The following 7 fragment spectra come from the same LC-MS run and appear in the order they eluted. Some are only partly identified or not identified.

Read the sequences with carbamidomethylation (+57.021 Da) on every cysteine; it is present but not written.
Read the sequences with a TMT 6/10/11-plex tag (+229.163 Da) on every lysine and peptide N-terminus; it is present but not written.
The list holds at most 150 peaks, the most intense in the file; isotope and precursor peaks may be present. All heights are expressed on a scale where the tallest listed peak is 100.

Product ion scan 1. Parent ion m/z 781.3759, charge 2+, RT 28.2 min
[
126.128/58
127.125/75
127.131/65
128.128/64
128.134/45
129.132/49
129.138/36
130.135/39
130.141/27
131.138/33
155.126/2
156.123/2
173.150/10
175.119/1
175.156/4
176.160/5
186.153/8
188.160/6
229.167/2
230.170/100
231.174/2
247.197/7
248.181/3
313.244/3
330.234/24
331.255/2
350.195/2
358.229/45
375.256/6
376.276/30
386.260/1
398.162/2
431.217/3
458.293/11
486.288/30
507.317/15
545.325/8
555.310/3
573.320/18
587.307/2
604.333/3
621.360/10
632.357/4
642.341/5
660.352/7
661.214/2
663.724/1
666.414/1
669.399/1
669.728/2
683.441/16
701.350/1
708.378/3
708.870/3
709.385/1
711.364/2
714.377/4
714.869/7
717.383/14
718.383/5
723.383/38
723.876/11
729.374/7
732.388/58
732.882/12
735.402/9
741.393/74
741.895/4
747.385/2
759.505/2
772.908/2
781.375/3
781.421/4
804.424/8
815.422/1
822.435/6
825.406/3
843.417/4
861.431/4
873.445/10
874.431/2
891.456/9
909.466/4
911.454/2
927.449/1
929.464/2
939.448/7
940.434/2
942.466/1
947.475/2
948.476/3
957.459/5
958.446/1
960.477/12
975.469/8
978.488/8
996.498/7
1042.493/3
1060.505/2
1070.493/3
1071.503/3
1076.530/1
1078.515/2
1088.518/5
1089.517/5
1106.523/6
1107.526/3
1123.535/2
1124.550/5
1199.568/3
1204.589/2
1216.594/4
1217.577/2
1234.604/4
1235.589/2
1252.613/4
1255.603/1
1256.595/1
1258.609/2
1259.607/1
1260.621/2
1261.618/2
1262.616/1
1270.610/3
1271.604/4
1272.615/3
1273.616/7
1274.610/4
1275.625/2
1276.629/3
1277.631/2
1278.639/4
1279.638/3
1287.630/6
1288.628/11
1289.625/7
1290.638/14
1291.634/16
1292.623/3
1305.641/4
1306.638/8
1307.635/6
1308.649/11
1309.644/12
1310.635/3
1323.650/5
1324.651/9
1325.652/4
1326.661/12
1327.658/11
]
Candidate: QQSSS[Phospho]NNMK, 0.80; QQSS[Phospho]SNNMK, 0.15
The doubt is over which residue is modified.
Precursor neutral mass: 1560.737 Da
Peak assignments, assuming the first:
- y_1, 376.276
- y_2, 507.317
- y_3, 621.360
- y_4, 735.402
- b_1, 358.229
- b_2, 486.288
- b_3, 573.320
- b_4, 660.352
- y_3-17, 604.333
- y_5-98, 804.424
- y_6-98, 891.456
- y_7-98, 978.488
- b_3-18, 555.310
- b_4-18, 642.341
- b_5-98, 729.374
- b_6-98, 843.417
- b_7-98, 957.459
- a_1, 330.234
- a_2, 458.293
- a_3, 545.325
- a_4, 632.357
- p-98^2, 732.388
- p^2, 781.375
- whole tag, 230.170
- reporter ion, 126.128
- reporter ion, 127.125
- reporter ion, 127.131
- reporter ion, 128.128
- reporter ion, 128.134
- reporter ion, 129.132
- reporter ion, 129.138
- reporter ion, 130.135
- reporter ion, 130.141
- reporter ion, 131.138
- whole tag 13C, 231.174

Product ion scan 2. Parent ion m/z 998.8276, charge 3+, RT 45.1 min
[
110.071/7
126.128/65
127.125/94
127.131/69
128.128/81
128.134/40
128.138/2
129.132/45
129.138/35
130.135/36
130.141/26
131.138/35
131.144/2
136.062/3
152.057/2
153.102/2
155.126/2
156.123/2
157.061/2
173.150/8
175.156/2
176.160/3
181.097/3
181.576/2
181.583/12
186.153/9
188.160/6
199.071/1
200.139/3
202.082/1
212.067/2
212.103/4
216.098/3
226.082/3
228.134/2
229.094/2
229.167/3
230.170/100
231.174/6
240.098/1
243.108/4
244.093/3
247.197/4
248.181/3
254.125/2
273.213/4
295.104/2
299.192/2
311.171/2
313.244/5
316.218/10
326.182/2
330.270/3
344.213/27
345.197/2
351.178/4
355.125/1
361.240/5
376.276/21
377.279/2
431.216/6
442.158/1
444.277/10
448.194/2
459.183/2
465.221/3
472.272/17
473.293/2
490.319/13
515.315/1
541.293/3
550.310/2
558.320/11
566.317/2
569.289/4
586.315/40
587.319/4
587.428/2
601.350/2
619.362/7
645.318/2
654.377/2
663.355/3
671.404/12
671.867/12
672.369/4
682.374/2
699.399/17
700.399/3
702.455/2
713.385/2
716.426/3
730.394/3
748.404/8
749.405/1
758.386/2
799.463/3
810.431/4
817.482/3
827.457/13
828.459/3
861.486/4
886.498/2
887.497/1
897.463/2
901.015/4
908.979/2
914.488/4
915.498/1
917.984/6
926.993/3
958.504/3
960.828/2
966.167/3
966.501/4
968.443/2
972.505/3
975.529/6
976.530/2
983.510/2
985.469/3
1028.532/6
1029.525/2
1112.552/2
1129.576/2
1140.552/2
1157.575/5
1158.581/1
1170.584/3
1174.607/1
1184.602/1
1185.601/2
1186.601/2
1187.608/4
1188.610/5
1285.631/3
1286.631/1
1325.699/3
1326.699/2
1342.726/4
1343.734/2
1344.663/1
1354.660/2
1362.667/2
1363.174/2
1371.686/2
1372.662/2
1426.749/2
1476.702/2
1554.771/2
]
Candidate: NQNIQSNEQSVT[Phospho]PNRNIEENK, 0.80; NQNIQSNEQS[Phospho]VTPNRNIEENK, 0.15
The doubt is over which residue is modified.
Precursor neutral mass: 2993.461 Da
Peak assignments, assuming the first:
- y_1, 376.276
- y_2, 490.319
- y_3, 619.362
- y_4, 748.404
- y_5, 861.486
- y_6, 975.529
- y_7^2, 566.317
- y_9, 1342.726
- y_9^2, 671.867
- b_1, 344.213
- b_2, 472.272
- b_3, 586.315
- b_4, 699.399
- b_5, 827.457
- b_6, 914.488
- b_7, 1028.532
- b_8, 1157.575
- b_9, 1285.631
- b_10, 1372.662
- y_2-17, 473.293
- y_3-18, 601.350
- y_4-18, 730.394
- y_6-17, 958.504
- y_9-17, 1325.699
- y_9-17^2, 663.355
- y_10-98^2, 713.385
- b_3-17, 569.289
- b_4-17, 682.374
- b_5-17, 810.431
- b_6-17, 897.463
- b_8-17, 1140.552
- b_10-18, 1354.660
- b_12-98, 1554.771
- a_1, 316.218
- a_2, 444.277
- a_3, 558.320
- a_4, 671.404
- a_5, 799.463
- a_6, 886.498
- a_8, 1129.576
- a_10, 1344.663
- p-98^3, 966.167
- internal NI-28, 200.139
- internal SN, 202.082
- internal PN, 212.103
- internal QS, 216.098
- internal NE-18, 226.082
- internal NI, 228.134
- internal QN, 243.108
- internal NE, 244.093
- internal QSNE, 459.183
- whole tag, 230.170
- reporter ion, 126.128
- reporter ion, 127.125
- reporter ion, 127.131
- reporter ion, 128.128
- reporter ion, 128.134
- reporter ion, 128.138
- reporter ion, 129.132
- reporter ion, 129.138
- reporter ion, 130.135
- reporter ion, 130.141
- reporter ion, 131.138
- reporter ion, 131.144
- whole tag 13C, 231.174
- y_1 13C, 377.279
- b_3 13C, 587.319
- y_9^2 13C, 672.369
- b_4 13C, 700.399
- y_4 13C, 749.405
- b_5 13C, 828.459
- a_6 13C, 887.497
- b_6 13C, 915.498
- p-98^3 13C, 966.501
- y_6 13C, 976.530
- b_8 13C, 1158.581
- b_9 13C, 1286.631
- y_9-17 13C, 1326.699
- y_9 13C, 1343.734

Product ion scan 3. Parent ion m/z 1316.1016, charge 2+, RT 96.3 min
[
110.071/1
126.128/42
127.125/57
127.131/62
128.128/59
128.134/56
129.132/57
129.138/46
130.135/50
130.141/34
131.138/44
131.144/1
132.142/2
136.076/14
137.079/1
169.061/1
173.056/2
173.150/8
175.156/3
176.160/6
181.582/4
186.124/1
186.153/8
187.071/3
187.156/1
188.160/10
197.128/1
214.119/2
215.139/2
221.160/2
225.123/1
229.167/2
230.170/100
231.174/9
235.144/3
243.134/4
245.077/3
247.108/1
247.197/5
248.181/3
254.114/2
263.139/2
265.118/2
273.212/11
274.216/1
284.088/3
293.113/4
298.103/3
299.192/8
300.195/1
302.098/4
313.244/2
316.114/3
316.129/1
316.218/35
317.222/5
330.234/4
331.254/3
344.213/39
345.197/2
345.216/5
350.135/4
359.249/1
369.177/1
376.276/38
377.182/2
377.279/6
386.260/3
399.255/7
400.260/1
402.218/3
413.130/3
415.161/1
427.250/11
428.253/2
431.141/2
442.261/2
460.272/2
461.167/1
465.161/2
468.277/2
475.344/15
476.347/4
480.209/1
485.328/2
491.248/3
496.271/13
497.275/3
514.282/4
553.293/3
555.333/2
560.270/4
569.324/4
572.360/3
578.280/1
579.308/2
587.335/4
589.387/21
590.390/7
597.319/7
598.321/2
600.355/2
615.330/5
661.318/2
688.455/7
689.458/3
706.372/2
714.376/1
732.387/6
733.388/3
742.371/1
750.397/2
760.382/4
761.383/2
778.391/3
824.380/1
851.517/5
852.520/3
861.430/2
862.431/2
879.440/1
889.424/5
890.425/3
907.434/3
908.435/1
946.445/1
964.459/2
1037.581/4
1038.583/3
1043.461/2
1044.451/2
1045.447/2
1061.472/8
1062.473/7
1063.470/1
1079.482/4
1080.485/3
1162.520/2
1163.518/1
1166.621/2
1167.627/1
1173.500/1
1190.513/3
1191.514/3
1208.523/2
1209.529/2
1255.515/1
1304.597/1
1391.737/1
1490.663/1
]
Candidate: NM[Oxidation]ST[Phospho]YEGDELEGEYVNVK, 0.70; NM[Oxidation]S[Phospho]TYEGDELEGEYVNVK, 0.20; NM[Oxidation]STY[Phospho]EGDELEGEYVNVK, 0.05
The doubt is over which residue is modified.
Precursor neutral mass: 2630.189 Da
Peak assignments, assuming the first:
- y_1, 376.276
- y_2, 475.344
- y_3, 589.387
- y_4, 688.455
- y_5, 851.517
- y_7, 1037.581
- y_8, 1166.621
- b_1, 344.213
- b_2, 491.248
- b_3, 578.280
- y_1-17, 359.249
- y_3-17, 572.360
- y_10-17, 1391.737
- b_2-64, 427.250
- b_3-64, 514.282
- b_3-18, 560.270
- b_4-98, 661.318
- b_5-98, 824.380
- a_1, 316.218
- internal EGD-18, 284.088
- internal EGE-18, 298.103
- internal EGD, 302.098
- internal EGE, 316.114
- internal YEG, 350.135
- internal YVN, 377.182
- internal EGDE, 431.141
- internal YEGD, 465.161
- imm. Y, 136.076
- whole tag, 230.170
- reporter ion, 126.128
- reporter ion, 127.125
- reporter ion, 127.131
- reporter ion, 128.128
- reporter ion, 128.134
- reporter ion, 129.132
- reporter ion, 129.138
- reporter ion, 130.135
- reporter ion, 130.141
- reporter ion, 131.138
- reporter ion, 131.144
- reporter ion 13C, 132.142
- imm. Y 13C, 137.079
- whole tag 13C, 231.174
- a_1 13C, 317.222
- b_1 13C, 345.216
- y_1 13C, 377.279
- b_2-64 13C, 428.253
- y_2 13C, 476.347
- y_3 13C, 590.390
- y_4 13C, 689.458
- y_5 13C, 852.520
- y_7 13C, 1038.583
- y_8 13C, 1167.627

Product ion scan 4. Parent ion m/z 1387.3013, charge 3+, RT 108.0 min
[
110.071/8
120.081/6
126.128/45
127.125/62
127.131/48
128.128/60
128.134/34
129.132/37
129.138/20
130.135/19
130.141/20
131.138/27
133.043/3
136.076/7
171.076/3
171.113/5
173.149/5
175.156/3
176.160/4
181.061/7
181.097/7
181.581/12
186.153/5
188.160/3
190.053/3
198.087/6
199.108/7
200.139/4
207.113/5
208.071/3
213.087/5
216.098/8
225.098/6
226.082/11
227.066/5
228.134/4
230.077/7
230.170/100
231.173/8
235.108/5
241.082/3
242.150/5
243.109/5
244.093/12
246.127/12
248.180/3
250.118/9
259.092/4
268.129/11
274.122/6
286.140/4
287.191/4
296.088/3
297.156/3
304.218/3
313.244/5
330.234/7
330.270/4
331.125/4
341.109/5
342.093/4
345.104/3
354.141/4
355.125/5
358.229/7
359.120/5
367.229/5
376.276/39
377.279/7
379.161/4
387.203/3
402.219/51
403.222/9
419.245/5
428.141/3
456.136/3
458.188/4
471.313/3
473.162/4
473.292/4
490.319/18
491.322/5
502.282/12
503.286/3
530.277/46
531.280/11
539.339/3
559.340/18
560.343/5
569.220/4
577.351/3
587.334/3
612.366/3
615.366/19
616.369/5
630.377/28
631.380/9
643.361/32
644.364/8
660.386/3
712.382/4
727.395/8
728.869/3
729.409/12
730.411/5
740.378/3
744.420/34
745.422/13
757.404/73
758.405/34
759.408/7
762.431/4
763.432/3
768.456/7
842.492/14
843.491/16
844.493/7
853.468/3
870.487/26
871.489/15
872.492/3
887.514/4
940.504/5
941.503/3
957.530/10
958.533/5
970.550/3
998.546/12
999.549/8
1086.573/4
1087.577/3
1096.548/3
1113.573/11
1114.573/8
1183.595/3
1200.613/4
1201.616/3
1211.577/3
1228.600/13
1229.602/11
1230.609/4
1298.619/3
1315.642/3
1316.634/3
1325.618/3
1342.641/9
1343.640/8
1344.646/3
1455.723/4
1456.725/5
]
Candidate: GDQLNIQDDNLCIQNEPTSFSQDNENVNAS[Phospho]NK, 0.99
Modified residues: phosphorylation on S30 | Precursor error: -0.5 ppm | Precursor neutral mass: 4158.882 Da
Peak assignments:
- y_1, 376.276
- y_2, 490.319
- b_1, 287.191
- b_2, 402.219
- b_3, 530.277
- b_4, 643.361
- b_5, 757.404
- b_6, 870.487
- b_7, 998.546
- b_8, 1113.573
- b_9, 1228.600
- b_10, 1342.641
- b_11, 1455.723
- y_2-17, 473.292
- y_3-98, 559.340
- y_4-98, 630.377
- y_5-98, 744.420
- y_6-98, 843.491
- y_7-98, 957.530
- y_8-98, 1086.573
- y_9-98, 1200.613
- y_10-98, 1315.642
- b_5-17, 740.378
- b_6-17, 853.468
- b_8-17, 1096.548
- b_9-17, 1211.577
- b_10-17, 1325.618
- a_3, 502.282
- a_4, 615.366
- a_5, 729.409
- a_6, 842.492
- a_7, 970.550
- internal PT-28, 171.113
- internal PT-18, 181.097
- internal SQ-18, 198.087
- internal PT, 199.108
- internal LN-28, 200.139
- internal SF-28, 207.113
- internal SQ, 216.098
- internal LN, 228.134
- internal DN, 230.077
- internal SF, 235.108
- internal QL, 242.150
- internal QN, 243.109
- internal DQ, 244.093
- internal LC-28, 246.127
- internal PTS-18, 268.129
- internal LC, 274.122
- internal PTS, 286.140
- internal SQD, 331.125
- internal DDN, 345.104
- internal QDD, 359.120
- internal LCI, 387.203
- internal DDNL, 458.188
- internal QDDN, 473.162
- imm. F, 120.081
- imm. C(cam), 133.043
- whole tag, 230.170
- reporter ion, 126.128
- reporter ion, 127.125
- reporter ion, 127.131
- reporter ion, 128.128
- reporter ion, 128.134
- reporter ion, 129.132
- reporter ion, 129.138
- reporter ion, 130.135
- reporter ion, 130.141
- reporter ion, 131.138
- whole tag 13C, 231.173
- y_1 13C, 377.279
- b_2 13C, 403.222
- y_2 13C, 491.322
- a_3 13C, 503.286
- b_3 13C, 531.280
- y_3-98 13C, 560.343
- a_4 13C, 616.369
- y_4-98 13C, 631.380
- b_4 13C, 644.364
- a_5 13C, 730.411
- y_5-98 13C, 745.422
- b_5 13C, 758.405
- b_5 13C2, 759.408
- y_6-98 13C, 844.493
- b_6 13C, 871.489
- b_6 13C2, 872.492
- y_7-98 13C, 958.533
- b_7 13C, 999.549
- y_8-98 13C, 1087.577
- b_8 13C, 1114.573
- y_9-98 13C, 1201.616
- b_9 13C, 1229.602
- b_9 13C2, 1230.609
- b_10 13C, 1343.640
- b_10 13C2, 1344.646
- b_11 13C, 1456.725

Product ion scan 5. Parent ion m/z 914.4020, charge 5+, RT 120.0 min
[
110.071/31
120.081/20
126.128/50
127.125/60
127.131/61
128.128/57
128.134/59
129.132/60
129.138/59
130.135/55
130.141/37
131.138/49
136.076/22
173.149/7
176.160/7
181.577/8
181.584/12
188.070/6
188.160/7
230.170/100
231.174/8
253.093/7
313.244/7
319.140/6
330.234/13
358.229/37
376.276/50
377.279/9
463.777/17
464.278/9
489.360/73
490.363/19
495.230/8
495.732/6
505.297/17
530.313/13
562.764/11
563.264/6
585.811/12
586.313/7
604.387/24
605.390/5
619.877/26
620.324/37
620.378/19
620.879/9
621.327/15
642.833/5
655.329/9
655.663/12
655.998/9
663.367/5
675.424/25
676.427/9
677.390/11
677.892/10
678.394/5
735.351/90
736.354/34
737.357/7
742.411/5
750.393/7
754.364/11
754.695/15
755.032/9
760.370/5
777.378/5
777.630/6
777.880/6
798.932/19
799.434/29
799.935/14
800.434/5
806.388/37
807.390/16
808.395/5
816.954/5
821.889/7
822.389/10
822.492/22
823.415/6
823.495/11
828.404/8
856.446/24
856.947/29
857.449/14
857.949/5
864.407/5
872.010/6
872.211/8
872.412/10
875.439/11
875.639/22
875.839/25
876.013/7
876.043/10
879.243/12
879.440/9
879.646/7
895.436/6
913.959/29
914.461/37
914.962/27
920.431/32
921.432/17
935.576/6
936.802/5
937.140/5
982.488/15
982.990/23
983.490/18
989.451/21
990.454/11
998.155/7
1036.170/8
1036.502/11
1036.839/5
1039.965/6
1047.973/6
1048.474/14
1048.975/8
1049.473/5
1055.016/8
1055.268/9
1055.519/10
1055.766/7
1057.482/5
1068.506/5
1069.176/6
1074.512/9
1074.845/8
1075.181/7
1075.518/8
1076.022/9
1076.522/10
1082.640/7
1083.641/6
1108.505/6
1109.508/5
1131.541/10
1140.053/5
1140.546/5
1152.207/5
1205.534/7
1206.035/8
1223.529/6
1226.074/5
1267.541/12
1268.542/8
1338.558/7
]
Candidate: QFDDANS[Phospho]YDNS[Phospho]DKGDQGEHDDNEDRFLFADLK, 0.95
Modified residues: phosphorylation on S7 and phosphorylation on S11 | Precursor error: +0.0 ppm | Precursor neutral mass: 4566.974 Da
Peak assignments:
- y_1, 376.276
- y_2, 489.360
- y_3, 604.387
- y_4, 675.424
- y_5, 822.492
- y_6, 935.576
- y_7, 1082.640
- y_8^2, 619.877
- y_9^2, 677.390
- y_11^2, 798.932
- y_12^2, 856.446
- y_14^2, 982.488
- y_14^3, 655.329
- b_1, 358.229
- b_2, 505.297
- b_3, 620.324
- b_4, 735.351
- b_5, 806.388
- b_6, 920.431
- b_7-98, 989.451
- b_9-98, 1267.541
- a_1, 330.234
- internal HD, 253.093
- internal DKG, 530.313
- imm. H, 110.071
- imm. F, 120.081
- imm. Y, 136.076
- whole tag, 230.170
- reporter ion, 126.128
- reporter ion, 127.125
- reporter ion, 127.131
- reporter ion, 128.128
- reporter ion, 128.134
- reporter ion, 129.132
- reporter ion, 129.138
- reporter ion, 130.135
- reporter ion, 130.141
- reporter ion, 131.138
- whole tag 13C, 231.174
- y_1 13C, 377.279
- y_2 13C, 490.363
- y_3 13C, 605.390
- y_8^2 13C, 620.378
- y_8^2 13C2, 620.879
- b_3 13C, 621.327
- y_14^3 13C, 655.663
- y_14^3 13C2, 655.998
- y_4 13C, 676.427
- y_9^2 13C, 677.892
- y_9^2 13C2, 678.394
- b_4 13C, 736.354
- b_4 13C2, 737.357
- y_11^2 13C, 799.434
- y_11^2 13C2, 799.935
- y_11^2 13C3, 800.434
- b_5 13C, 807.390
- b_5 13C2, 808.395
- y_5 13C, 823.495
- y_12^2 13C, 856.947
- y_12^2 13C2, 857.449
- y_12^2 13C3, 857.949
- b_6 13C, 921.432
- y_14^2 13C, 982.990
- y_14^2 13C2, 983.490
- b_7-98 13C, 990.454
- y_7 13C, 1083.641
- b_9-98 13C, 1268.542

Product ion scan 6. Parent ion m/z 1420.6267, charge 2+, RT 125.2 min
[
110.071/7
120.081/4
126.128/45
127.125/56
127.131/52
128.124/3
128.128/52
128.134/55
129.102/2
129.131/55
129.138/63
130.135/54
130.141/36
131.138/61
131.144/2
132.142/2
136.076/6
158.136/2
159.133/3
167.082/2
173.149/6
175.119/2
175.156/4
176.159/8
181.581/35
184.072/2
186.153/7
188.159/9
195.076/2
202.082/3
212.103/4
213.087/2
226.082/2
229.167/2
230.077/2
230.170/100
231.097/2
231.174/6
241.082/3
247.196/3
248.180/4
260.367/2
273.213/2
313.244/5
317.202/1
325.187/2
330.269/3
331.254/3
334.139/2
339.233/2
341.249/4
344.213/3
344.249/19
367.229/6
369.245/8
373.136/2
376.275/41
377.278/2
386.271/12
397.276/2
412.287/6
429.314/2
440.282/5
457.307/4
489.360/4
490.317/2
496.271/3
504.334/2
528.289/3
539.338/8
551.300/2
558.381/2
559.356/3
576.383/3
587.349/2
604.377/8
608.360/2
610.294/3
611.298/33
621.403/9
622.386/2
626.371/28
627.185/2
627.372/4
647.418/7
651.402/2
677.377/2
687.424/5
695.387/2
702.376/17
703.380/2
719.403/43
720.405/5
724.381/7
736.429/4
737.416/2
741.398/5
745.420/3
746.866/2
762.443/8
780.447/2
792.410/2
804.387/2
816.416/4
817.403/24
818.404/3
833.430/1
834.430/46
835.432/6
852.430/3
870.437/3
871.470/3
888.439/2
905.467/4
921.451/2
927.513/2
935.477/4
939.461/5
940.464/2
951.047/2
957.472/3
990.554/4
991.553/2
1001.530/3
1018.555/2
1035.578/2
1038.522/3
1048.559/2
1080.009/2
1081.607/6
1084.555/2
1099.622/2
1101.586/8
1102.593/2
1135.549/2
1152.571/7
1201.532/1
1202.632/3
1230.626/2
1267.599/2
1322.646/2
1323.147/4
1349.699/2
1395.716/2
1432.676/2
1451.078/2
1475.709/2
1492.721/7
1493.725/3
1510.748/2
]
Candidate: RAFDDAIT[Phospho]EFDNVS[Phospho]EDSYK, 0.99
Modified residues: phosphorylation on T8 and phosphorylation on S14 | Precursor error: -0.3 ppm | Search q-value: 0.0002 | Precursor neutral mass: 2839.239 Da
Peak assignments:
- y_1, 376.275
- y_2, 539.338
- y_3, 626.371
- y_4, 741.398
- y_5, 870.437
- b_1, 386.271
- b_2, 457.307
- b_3, 604.377
- b_4, 719.403
- b_5, 834.430
- b_6, 905.467
- b_7, 1018.555
- y_3-18, 608.360
- y_5-18, 852.430
- y_6-98, 939.461
- y_7-98, 1038.522
- y_8-98, 1152.571
- y_9-98, 1267.599
- b_2-17, 440.282
- b_3-17, 587.349
- b_4-17, 702.376
- b_5-18, 816.416
- b_5-17, 817.403
- b_6-17, 888.439
- b_7-17, 1001.530
- b_8-98, 1101.586
- b_9-98, 1230.626
- b_11-98, 1492.721
- b_11-98^2, 746.866
- a_2, 429.314
- a_3, 576.383
- a_7, 990.554
- internal DN-28, 202.082
- internal DN, 230.077
- internal AFD, 334.139
- imm. F, 120.081
- imm. Y, 136.076
- whole tag, 230.170
- reporter ion, 126.128
- reporter ion, 127.125
- reporter ion, 127.131
- reporter ion, 128.124
- reporter ion, 128.128
- reporter ion, 128.134
- reporter ion, 129.131
- reporter ion, 129.138
- reporter ion, 130.135
- reporter ion, 130.141
- reporter ion, 131.138
- reporter ion, 131.144
- reporter ion 13C, 132.142
- whole tag 13C, 231.174
- y_1 13C, 377.278
- y_3 13C, 627.372
- b_4-17 13C, 703.380
- b_4 13C, 720.405
- b_5-17 13C, 818.404
- b_5 13C, 835.432
- y_6-98 13C, 940.464
- a_7 13C, 991.553
- b_8-98 13C, 1102.593
- b_11-98 13C, 1493.725

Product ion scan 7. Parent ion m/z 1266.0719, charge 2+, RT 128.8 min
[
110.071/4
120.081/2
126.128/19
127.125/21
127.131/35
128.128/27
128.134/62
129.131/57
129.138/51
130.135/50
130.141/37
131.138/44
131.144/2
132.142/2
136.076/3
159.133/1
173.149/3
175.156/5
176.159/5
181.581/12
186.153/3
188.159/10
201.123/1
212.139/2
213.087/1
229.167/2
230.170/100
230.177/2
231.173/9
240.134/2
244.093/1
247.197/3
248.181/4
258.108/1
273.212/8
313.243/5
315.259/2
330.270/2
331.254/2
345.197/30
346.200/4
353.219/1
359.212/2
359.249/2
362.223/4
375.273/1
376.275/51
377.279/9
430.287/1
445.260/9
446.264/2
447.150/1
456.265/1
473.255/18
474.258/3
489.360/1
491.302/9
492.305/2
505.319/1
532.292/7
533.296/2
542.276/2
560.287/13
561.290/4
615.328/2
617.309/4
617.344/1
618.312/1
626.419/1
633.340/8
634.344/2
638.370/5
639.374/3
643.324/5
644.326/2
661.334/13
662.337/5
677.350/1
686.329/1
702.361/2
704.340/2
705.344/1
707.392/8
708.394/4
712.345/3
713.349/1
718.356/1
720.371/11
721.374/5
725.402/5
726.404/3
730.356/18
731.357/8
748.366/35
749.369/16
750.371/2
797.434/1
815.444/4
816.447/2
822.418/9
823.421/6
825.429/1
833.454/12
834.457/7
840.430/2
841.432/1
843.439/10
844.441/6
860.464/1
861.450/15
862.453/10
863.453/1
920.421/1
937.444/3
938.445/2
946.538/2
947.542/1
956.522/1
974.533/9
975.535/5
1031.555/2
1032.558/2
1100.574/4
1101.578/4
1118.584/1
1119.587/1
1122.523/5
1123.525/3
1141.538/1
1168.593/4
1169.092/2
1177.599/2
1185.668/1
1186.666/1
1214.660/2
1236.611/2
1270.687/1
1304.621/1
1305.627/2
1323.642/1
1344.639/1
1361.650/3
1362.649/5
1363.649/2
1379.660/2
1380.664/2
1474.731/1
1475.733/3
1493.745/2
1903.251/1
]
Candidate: DQSTSIIGS[Phospho]LGQDDS[Phospho]FDK, 0.99
Modified residues: phosphorylation on S9 and phosphorylation on S15 | Precursor error: +0.4 ppm | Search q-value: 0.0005 | Precursor neutral mass: 2530.129 Da
Peak assignments:
- y_1, 376.275
- y_2, 491.302
- y_3, 638.370
- b_1, 345.197
- b_2, 473.255
- b_3, 560.287
- b_4, 661.334
- b_5, 748.366
- b_6, 861.450
- b_7, 974.533
- b_8, 1031.555
- y_1-17, 359.249
- y_4-98, 707.392
- y_5-98, 822.418
- y_6-98, 937.444
- y_8-98, 1122.523
- b_3-18, 542.276
- b_4-18, 643.324
- b_5-18, 730.356
- b_6-18, 843.439
- b_7-18, 956.522
- b_9-98, 1100.574
- b_11-98, 1270.687
- a_2, 445.260
- a_3, 532.292
- a_4, 633.340
- a_5, 720.371
- a_6, 833.454
- a_7, 946.538
- internal SI, 201.123
- internal QD, 244.093
- imm. F, 120.081
- whole tag, 230.170
- reporter ion, 126.128
- reporter ion, 127.125
- reporter ion, 127.131
- reporter ion, 128.128
- reporter ion, 128.134
- reporter ion, 129.131
- reporter ion, 129.138
- reporter ion, 130.135
- reporter ion, 130.141
- reporter ion, 131.138
- reporter ion, 131.144
- reporter ion 13C, 132.142
- whole tag 13C, 231.173
- b_1 13C, 346.200
- y_1 13C, 377.279
- a_2 13C, 446.264
- b_2 13C, 474.258
- y_2 13C, 492.305
- a_3 13C, 533.296
- b_3 13C, 561.290
- a_4 13C, 634.344
- y_3 13C, 639.374
- b_4-18 13C, 644.326
- b_4 13C, 662.337
- y_4-98 13C, 708.394
- a_5 13C, 721.374
- b_5-18 13C, 731.357
- b_5 13C, 749.369
- b_5 13C2, 750.371
- y_5-98 13C, 823.421
- a_6 13C, 834.457
- b_6-18 13C, 844.441
- b_6 13C, 862.453
- b_6 13C2, 863.453
- y_6-98 13C, 938.445
- a_7 13C, 947.542
- b_7 13C, 975.535
- b_8 13C, 1032.558
- b_9-98 13C, 1101.578
- y_8-98 13C, 1123.525

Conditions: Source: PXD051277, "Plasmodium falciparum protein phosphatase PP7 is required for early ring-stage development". This one is from Plasmodium falciparum 3D7. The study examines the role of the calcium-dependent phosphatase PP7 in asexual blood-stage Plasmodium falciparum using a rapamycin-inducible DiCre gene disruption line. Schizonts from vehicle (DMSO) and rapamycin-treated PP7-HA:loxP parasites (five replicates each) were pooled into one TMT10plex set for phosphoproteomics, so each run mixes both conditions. Sample details: strain: 3D7 DiCre PP7-HA:loxP; material: schizonts (saponin-lysed parasite pellet); medium: RPMI 1640 with Albumax II in human erythrocytes; extract: SMOAC phosphopeptide enrichment, basic reversed-phase fractionation; tmt channels: vehicle (DMSO) vs rapamycin-induced PP7 disruption, 5 each; fraction: fraction 4. Digestion of the proteins employed trypsin. Spectra were recorded on Orbitrap Eclipse using HCD fragmentation.